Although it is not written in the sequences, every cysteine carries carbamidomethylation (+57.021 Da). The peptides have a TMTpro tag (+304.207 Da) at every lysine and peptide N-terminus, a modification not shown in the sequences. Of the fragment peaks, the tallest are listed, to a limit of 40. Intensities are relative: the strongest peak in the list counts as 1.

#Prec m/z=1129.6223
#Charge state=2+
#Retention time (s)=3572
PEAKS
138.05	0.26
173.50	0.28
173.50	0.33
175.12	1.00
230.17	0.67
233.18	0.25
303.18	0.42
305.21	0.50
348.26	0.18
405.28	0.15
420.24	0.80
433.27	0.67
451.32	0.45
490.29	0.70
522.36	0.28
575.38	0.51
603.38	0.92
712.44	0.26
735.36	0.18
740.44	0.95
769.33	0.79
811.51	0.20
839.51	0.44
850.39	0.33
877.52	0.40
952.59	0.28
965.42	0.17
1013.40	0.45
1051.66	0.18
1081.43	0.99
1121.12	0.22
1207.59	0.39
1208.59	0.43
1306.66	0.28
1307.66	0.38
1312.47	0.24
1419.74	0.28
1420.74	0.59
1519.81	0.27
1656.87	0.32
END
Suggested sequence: QGIHVLVSTSNVSSLEGAR
Confidence: 0.99
Other possibilities: n/a
Modifications: only the fixed ones | Formula: C90[13C]7H165N27[15N]2O32 | Backbone bonds with an ion: 9 of 18 | Source protein: Fatty acid synthase (Fasn, P12785) | Residues: 1929-1947 | Taxon: Rattus norvegicus
Peak labels:
  175.12 y1
  303.18 y3
  305.21 cleaved tag
  405.28 a1
  433.27 b1
  490.29 b2
  575.38 a3
  603.38 b3
  712.44 a4
  740.44 b4
  811.51 a5
  839.51 b5
  952.59 b6
  1051.66 b7
  1121.12 precursor-NH3++
  1207.59 y12
  1208.59 y12 isotope
  1306.66 y13
  1307.66 y13 isotope
  1419.74 y14

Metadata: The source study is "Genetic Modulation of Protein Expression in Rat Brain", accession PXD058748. Sample organism: Rattus norvegicus. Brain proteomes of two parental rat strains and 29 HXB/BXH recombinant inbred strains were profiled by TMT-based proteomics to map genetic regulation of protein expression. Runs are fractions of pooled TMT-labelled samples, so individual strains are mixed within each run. Whole brain lysed in urea, Lys-C and trypsin digestion, 11-plex or 16-plex TMT labelling, offline basic reversed-phase fractionation, acidic LC-MS/MS on Orbitrap Fusion. Sample details: material: whole brain. Enzyme used for proteolysis: trypsin. Precursors were fragmented using HCD; instrument: Orbitrap Fusion.